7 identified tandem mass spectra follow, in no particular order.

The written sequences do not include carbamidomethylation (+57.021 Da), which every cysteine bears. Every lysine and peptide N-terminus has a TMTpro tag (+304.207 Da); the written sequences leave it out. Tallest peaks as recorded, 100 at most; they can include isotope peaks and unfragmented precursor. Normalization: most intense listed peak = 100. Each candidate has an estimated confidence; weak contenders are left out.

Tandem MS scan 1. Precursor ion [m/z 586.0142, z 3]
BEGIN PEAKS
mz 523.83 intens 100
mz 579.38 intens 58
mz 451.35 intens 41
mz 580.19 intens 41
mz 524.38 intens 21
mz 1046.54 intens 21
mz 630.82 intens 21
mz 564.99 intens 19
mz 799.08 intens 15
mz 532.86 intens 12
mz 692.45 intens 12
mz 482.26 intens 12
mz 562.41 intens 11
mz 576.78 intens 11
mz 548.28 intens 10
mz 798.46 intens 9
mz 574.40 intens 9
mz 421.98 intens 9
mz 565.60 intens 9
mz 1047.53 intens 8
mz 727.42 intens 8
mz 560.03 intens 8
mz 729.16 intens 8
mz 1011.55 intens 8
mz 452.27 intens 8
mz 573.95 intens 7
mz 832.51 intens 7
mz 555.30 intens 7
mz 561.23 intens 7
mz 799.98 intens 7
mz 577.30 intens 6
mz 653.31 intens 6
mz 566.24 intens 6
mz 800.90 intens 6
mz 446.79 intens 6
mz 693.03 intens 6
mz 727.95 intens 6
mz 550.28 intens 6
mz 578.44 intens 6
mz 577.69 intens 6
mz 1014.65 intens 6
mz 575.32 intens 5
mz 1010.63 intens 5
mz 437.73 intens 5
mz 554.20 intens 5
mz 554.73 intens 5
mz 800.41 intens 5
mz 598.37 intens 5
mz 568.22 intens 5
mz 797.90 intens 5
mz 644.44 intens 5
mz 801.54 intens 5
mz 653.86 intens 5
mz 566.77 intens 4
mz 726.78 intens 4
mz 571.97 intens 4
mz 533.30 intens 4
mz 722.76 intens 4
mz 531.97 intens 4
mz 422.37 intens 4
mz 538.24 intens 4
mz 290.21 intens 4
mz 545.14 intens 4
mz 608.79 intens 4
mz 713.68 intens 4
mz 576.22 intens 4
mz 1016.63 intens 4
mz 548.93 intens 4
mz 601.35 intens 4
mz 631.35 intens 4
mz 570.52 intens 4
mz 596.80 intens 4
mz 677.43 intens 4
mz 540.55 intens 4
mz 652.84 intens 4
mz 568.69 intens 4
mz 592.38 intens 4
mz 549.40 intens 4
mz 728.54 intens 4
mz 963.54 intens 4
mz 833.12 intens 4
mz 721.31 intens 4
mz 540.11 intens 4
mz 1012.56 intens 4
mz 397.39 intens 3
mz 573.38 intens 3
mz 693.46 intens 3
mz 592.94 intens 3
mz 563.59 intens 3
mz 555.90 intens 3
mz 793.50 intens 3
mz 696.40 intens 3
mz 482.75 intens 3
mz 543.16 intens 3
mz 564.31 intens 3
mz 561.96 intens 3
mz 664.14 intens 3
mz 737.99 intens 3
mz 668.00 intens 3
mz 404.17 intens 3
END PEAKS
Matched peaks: 451.35 is y1, 579.38 is y2, 793.50 is y4, 963.54 is b6, 482.26 is b6++, 562.41 is y2-NH3, 523.83 is b7-H2O++ or y7-H2O++, 532.86 is y7++ or b7++, 692.45 is y3 or b3, 1046.54 is b7-H2O or y7-H2O, 452.27 is y1 13C, 563.59 is y2-NH3 13C
Top candidate: NICSLATIQK
Reliability: 0.90
Close rivals: none
Mods: only the fixed ones
Formula: C64[13C]14H136N16[15N]4O22S
Backbone bonds with an ion: 3 of 9

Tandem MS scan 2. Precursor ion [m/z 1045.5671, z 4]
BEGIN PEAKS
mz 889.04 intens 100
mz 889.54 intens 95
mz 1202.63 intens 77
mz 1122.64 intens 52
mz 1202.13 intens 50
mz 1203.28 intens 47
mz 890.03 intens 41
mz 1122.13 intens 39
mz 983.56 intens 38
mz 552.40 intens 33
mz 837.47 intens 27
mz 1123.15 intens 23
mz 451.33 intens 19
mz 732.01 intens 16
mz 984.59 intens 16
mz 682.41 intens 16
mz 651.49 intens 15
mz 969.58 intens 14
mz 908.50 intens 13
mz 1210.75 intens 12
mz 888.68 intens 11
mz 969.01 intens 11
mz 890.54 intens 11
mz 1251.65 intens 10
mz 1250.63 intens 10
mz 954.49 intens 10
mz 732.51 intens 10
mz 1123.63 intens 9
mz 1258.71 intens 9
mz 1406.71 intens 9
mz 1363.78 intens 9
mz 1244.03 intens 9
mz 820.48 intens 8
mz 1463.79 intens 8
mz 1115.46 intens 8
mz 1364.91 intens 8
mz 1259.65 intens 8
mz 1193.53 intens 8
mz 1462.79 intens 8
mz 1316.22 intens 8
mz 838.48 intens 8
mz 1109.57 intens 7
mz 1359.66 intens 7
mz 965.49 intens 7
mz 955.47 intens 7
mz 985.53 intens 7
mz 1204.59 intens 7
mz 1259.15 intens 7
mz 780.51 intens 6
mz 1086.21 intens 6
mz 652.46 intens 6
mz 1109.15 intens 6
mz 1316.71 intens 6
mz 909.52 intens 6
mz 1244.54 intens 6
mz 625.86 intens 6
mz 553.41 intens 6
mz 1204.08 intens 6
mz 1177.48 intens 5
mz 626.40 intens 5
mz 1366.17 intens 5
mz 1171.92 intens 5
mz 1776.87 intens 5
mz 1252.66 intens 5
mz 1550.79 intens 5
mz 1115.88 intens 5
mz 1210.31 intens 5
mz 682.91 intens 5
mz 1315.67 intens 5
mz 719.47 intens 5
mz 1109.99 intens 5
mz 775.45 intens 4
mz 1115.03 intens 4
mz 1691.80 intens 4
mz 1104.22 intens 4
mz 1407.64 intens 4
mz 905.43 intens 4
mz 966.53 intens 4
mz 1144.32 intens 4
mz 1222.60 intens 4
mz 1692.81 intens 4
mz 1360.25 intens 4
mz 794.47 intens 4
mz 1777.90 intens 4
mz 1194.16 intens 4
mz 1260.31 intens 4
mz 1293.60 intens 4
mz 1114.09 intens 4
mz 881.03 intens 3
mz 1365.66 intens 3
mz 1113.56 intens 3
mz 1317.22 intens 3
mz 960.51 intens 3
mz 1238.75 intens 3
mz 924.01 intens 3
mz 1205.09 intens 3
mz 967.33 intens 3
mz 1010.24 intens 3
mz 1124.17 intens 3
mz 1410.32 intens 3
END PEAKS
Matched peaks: 451.33 is y1, 552.40 is y2, 651.49 is y3, 780.51 is y4, 837.47 is y5, 908.50 is y6, 1222.60 is y9, 1122.13 is y19++, 1202.13 is y20++, 1258.71 is y21++, 1315.67 is y22++, 719.47 is b4, 820.48 is b5, 983.56 is b6, 1250.63 is b9, 1363.78 is b10, 682.41 is b10++, 1462.79 is b11, 732.01 is b11++, 889.04 is b14++, 969.01 is b15++, 1144.32 is b19++, 1251.65 is b21++, 965.49 is b6-H2O, 1109.57 is a8, 553.41 is y2 13C, 652.46 is y3 13C, 838.48 is y5 13C, 909.52 is y6 13C, 966.53 is b6-H2O 13C, 984.59 is b6 13C, 1364.91 is b10 13C, 1463.79 is b11 13C
Top candidate: TELATYPGIIVSNICPGPVQSNIVENSLAGEVTK
Reliability: 0.99
Close rivals: none
Mods: only the fixed ones
Formula: C172[13C]14H306N42[15N]4O59S
Backbone bonds with an ion: 19 of 33

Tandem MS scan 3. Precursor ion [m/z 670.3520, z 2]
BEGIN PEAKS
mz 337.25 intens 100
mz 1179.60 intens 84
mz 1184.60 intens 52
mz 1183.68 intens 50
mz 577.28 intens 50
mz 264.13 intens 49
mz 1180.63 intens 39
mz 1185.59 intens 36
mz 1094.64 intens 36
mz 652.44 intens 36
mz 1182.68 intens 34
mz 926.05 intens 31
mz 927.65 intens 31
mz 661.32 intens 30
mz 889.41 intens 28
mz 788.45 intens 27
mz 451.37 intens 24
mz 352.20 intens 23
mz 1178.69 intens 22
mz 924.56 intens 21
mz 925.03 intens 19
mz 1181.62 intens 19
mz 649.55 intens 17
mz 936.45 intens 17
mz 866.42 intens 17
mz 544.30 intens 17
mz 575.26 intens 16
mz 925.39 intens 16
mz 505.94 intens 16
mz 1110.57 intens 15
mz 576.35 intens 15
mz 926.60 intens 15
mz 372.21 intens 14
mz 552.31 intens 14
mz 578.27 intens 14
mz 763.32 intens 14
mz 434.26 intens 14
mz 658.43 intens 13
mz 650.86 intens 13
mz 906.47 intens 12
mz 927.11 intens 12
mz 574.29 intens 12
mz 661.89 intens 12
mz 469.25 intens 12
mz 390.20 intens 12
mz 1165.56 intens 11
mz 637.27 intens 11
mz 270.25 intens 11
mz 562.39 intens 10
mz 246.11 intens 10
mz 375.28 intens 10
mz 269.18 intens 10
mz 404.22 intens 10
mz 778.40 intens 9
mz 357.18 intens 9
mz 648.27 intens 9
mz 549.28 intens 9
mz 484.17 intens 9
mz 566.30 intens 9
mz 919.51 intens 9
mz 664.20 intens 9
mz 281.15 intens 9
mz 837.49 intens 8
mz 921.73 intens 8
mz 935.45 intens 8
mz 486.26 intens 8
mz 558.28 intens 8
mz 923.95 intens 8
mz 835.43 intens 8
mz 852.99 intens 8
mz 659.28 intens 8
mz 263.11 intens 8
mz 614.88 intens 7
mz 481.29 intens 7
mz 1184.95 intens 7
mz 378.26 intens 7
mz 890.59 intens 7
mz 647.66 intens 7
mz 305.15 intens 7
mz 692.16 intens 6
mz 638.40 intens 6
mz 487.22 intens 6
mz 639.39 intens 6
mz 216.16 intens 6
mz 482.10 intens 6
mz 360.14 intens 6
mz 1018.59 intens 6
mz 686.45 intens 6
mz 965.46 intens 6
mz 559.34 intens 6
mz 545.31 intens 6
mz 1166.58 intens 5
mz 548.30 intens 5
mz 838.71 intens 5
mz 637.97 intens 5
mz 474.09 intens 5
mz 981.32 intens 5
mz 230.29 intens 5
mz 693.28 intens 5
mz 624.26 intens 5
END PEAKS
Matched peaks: 552.31 is y4, 778.40 is y6, 906.47 is y7, 434.26 is b1, 562.39 is b2, 788.45 is b4, 919.51 is b5, 1018.59 is b6, 1165.56 is b7, 305.15 is y2-NH3, 404.22 is y3-NH3, 889.41 is y7-NH3, 544.30 is b2-H2O, 661.32 is prec-H2O++, 890.59 is y7-NH3 13C, 1166.58 is b7 13C
Top candidate: EQPEMVFR
Reliability: 0.90
Close rivals: none
Mods: only the fixed ones
Formula: C53[13C]7H95N13[15N]2O17S
Backbone bonds with an ion: 6 of 7

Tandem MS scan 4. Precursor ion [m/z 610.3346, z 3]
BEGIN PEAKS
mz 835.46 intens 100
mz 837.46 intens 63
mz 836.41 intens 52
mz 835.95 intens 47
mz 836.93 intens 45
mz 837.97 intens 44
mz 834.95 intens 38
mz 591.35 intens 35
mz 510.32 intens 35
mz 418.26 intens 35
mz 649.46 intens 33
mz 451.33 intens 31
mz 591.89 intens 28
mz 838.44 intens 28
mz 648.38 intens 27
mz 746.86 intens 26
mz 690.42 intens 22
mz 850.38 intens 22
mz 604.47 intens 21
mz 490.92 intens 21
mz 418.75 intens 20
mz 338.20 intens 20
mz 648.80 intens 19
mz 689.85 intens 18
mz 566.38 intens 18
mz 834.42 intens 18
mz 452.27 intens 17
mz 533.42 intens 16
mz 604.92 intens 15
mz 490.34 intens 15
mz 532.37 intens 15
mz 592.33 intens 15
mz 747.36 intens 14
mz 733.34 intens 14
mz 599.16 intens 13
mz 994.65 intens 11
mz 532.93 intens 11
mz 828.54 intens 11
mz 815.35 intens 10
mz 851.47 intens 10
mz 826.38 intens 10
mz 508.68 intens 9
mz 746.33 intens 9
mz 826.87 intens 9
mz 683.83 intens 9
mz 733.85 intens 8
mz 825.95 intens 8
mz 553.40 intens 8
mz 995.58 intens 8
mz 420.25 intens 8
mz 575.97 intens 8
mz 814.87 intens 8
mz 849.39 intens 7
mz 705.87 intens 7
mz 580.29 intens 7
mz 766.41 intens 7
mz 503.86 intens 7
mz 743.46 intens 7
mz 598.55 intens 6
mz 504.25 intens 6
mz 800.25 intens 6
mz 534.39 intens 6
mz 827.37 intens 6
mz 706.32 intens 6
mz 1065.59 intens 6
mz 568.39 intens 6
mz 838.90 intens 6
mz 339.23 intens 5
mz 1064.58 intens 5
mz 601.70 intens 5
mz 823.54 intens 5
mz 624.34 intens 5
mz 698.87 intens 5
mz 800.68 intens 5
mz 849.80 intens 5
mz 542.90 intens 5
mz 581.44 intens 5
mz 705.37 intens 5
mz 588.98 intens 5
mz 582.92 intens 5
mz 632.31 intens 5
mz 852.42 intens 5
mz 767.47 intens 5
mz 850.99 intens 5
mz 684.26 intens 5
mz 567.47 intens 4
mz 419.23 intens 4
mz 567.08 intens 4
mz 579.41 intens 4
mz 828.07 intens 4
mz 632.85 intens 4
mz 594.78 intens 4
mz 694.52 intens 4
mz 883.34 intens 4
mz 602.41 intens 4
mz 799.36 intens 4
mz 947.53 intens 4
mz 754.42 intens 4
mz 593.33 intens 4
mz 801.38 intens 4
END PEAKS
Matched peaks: 451.33 is y1, 566.38 is y2, 766.41 is y4, 994.65 is y6, 599.16 is y8++, 420.25 is b1, 835.46 is b5, 418.26 is b5++, 532.37 is b7++, 689.85 is b10++, 604.47 is prec-H2O+++, 995.58 is y6 13C
Top candidate: DRGSDVESLDK
Reliability: 0.90
Close rivals: none
Mods: only the fixed ones
Formula: C64[13C]14H131N17[15N]4O28
Backbone bonds with an ion: 6 of 10

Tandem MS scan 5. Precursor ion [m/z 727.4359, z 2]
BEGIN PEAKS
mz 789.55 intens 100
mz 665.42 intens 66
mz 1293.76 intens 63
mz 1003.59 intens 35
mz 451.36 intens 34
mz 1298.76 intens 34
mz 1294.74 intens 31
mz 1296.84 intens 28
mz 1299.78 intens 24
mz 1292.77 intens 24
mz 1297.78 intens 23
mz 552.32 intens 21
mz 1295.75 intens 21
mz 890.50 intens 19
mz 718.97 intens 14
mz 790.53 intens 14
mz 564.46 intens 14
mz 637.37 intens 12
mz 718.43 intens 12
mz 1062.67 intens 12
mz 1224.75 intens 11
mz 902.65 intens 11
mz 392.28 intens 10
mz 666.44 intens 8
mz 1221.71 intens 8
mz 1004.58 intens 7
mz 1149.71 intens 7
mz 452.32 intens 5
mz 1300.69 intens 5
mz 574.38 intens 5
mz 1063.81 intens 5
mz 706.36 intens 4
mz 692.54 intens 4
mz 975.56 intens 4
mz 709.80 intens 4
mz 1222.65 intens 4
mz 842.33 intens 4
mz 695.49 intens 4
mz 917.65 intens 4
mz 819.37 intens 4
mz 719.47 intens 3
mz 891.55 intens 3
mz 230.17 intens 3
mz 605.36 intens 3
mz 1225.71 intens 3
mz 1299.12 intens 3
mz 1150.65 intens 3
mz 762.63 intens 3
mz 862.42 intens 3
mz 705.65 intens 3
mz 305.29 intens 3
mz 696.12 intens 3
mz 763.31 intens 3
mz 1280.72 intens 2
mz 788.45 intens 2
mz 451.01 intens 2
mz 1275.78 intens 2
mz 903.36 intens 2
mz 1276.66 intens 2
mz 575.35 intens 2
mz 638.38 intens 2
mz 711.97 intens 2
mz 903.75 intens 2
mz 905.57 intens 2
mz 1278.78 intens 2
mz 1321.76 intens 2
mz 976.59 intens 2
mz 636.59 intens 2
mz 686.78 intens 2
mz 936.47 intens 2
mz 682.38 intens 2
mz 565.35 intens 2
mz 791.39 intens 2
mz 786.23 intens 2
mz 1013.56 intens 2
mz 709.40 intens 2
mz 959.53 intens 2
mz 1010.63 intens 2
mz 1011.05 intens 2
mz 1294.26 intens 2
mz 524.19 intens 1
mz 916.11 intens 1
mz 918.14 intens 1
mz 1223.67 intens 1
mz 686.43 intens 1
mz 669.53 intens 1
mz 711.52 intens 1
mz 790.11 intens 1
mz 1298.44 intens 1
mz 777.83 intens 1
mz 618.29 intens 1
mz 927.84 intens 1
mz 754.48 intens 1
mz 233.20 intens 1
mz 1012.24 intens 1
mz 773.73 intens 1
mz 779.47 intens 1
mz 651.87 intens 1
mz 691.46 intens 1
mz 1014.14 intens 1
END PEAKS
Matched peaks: 451.36 is y1, 564.46 is y2, 692.54 is y3, 789.55 is y4, 902.65 is y5, 1062.67 is y6, 392.28 is b1, 552.32 is b2, 665.42 is b3, 890.50 is b5, 1003.59 is b6, 637.37 is a3, 975.56 is a6, 718.43 is prec-H2O++, 452.32 is y1 13C, 565.35 is y2 13C, 666.44 is b3 13C, 891.55 is b5 13C, 1004.58 is b6 13C, 1063.81 is y6 13C
Top candidate: SCLPQIK
Reliability: 0.99
Close rivals: none
Mods: only the fixed ones
Formula: C52[13C]14H114N12[15N]4O17S
Backbone bonds with an ion: 6 of 6

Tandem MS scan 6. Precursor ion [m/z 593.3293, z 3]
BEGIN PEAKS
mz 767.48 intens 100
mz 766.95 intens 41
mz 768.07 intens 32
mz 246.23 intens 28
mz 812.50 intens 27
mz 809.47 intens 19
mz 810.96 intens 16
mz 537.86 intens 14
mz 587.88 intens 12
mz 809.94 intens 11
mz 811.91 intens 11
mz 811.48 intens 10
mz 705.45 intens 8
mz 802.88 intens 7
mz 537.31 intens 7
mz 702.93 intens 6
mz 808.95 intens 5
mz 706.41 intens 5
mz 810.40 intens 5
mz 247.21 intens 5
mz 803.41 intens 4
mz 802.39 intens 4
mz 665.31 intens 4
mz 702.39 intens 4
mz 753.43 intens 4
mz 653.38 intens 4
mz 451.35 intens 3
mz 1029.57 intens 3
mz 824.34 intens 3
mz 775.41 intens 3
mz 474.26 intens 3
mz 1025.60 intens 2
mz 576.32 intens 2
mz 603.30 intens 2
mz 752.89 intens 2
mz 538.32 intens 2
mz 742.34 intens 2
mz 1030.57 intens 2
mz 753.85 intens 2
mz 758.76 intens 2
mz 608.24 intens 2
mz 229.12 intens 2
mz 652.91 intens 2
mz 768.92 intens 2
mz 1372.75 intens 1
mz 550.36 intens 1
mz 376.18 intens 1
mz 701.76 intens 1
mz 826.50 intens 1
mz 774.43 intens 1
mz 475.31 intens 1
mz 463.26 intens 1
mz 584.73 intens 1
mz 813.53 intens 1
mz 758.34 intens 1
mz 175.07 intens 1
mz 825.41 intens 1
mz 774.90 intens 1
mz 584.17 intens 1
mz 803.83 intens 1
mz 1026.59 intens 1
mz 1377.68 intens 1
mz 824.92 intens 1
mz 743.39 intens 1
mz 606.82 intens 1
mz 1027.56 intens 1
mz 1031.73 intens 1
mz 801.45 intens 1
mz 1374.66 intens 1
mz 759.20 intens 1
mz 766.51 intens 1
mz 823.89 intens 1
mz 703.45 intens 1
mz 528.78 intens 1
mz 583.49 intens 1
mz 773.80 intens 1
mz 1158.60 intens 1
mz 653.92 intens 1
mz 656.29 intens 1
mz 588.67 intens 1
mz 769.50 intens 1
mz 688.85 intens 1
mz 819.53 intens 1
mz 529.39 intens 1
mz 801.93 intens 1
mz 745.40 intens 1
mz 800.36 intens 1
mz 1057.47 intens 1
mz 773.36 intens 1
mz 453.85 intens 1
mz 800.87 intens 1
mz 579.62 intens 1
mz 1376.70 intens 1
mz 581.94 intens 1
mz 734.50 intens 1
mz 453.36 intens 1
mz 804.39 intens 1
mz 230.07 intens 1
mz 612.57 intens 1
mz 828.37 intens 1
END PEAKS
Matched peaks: 246.23 is y2, 474.26 is y4, 537.31 is y9++, 576.32 is b3, 705.45 is b4, 766.95 is b11++, 802.88 is b12++
Top candidate: ASLENSLREVEAR
Reliability: 0.99
Close rivals: none
Mods: only the fixed ones
Formula: C68[13C]7H129N21[15N]2O26
Backbone bonds with an ion: 5 of 12

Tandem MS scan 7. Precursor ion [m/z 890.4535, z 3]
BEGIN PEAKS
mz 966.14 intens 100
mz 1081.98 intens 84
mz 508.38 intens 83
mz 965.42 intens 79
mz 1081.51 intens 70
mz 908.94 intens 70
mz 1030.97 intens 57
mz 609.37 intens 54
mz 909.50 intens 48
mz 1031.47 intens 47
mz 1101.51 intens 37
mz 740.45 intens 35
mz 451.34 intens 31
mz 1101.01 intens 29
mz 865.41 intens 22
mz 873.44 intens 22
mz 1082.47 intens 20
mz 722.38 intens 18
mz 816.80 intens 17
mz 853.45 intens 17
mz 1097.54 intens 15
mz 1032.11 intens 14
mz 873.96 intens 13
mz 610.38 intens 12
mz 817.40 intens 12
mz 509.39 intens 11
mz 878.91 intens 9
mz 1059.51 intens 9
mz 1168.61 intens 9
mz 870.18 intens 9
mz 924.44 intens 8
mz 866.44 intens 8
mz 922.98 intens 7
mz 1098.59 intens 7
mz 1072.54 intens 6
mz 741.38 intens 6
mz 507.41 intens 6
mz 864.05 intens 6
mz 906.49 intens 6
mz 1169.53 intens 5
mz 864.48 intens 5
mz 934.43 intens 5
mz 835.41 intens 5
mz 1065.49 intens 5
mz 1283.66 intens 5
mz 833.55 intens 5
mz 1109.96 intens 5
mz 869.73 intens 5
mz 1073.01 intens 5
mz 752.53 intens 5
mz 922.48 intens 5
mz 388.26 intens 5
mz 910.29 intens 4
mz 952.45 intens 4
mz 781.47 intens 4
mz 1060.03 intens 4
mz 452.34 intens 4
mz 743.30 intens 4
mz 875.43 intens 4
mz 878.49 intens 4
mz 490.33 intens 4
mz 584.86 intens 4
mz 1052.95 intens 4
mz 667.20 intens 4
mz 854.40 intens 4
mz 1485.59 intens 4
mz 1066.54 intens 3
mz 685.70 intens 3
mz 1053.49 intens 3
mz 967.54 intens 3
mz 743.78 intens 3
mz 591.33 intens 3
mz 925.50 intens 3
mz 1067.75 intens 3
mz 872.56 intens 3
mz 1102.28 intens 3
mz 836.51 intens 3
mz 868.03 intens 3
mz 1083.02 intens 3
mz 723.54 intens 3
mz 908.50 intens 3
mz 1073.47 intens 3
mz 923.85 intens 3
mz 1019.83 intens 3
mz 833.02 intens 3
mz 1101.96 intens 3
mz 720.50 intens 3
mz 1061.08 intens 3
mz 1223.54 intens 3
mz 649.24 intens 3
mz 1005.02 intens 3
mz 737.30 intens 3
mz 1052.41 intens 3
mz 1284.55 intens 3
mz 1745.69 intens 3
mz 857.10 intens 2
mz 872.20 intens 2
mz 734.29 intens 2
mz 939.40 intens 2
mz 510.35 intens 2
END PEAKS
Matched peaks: 451.34 is y1, 508.38 is y2, 609.37 is y3, 740.45 is y4, 853.45 is y5, 865.41 is b5, 1097.54 is b7, 1168.61 is b8, 1283.66 is b9, 1485.59 is b11, 816.80 is b12++, 873.44 is b13++, 908.94 is b14++, 965.42 is b15++, 1030.97 is b16++, 1081.98 is b17++, 490.33 is y2-H2O, 591.33 is y3-H2O, 722.38 is y4-H2O, 906.49 is y6-H2O, 1101.01 is b18-H2O++, 452.34 is y1 13C, 509.39 is y2 13C, 610.38 is y3 13C, 723.54 is y4-H2O 13C, 741.38 is y4 13C, 854.40 is y5 13C, 866.44 is b5 13C, 1098.59 is b7 13C, 1169.53 is b8 13C, 1284.55 is b9 13C
Top candidate: ADCTITMADSDFLALMTGK
Reliability: 0.99
Close rivals: none
Mods: only the fixed ones
Formula: C102[13C]14H191N23[15N]4O37S3
Backbone bonds with an ion: 12 of 18

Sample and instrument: The specimen is from Homo sapiens. The sample: material: cultured cells; mixed conditions: mesothelioma patient-derived cell lines 7T, 8T, 13T and healthy primary control cells. Proteins were proteolysed with trypsin. The instrument was Orbitrap Fusion Lumos, and the fragmentation method was CID. Fragment tolerance: 0.5 m/z.